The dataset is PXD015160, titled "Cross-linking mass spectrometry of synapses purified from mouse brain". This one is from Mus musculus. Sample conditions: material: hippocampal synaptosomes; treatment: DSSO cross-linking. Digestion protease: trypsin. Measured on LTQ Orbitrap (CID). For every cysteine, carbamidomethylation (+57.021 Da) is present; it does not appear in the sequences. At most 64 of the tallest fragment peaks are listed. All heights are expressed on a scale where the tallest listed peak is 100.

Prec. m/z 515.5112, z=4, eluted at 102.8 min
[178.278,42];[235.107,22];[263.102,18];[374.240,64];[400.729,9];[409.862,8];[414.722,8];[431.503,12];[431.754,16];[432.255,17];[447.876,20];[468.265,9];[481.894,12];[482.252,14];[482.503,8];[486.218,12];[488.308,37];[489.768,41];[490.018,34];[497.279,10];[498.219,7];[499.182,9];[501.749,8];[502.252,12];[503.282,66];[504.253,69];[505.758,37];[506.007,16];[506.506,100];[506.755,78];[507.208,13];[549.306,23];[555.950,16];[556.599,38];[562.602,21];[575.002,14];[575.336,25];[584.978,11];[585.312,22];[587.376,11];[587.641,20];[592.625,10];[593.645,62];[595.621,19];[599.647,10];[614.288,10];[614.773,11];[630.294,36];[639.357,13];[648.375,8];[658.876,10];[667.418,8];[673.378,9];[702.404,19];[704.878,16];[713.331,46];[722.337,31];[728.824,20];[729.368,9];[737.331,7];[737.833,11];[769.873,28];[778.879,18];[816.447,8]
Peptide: DFIW[Trp->Kynurenin]GHREDVPSLEGAVK
Confidence: 35%
Close rivals: other, 65%
Precursor neutral mass: 2058.016 Da
Explained peaks:
| m/z | ion |
|---|---|
| 503.282 | y5 |
| 374.240 | y4 |
| 713.331 | b12-H2O²⁺ |
| 630.294 | b10²⁺ |
| 722.337 | b12²⁺ |
| 769.873 | b13-H2O²⁺ |
| 235.107 | a2 |
| 562.602 | b14³⁺ |
| 778.879 | b13²⁺ |
| 263.102 | b2 |
| 481.894 | b12³⁺ |
| 599.647 | y16³⁺ |
| 400.729 | y8²⁺ |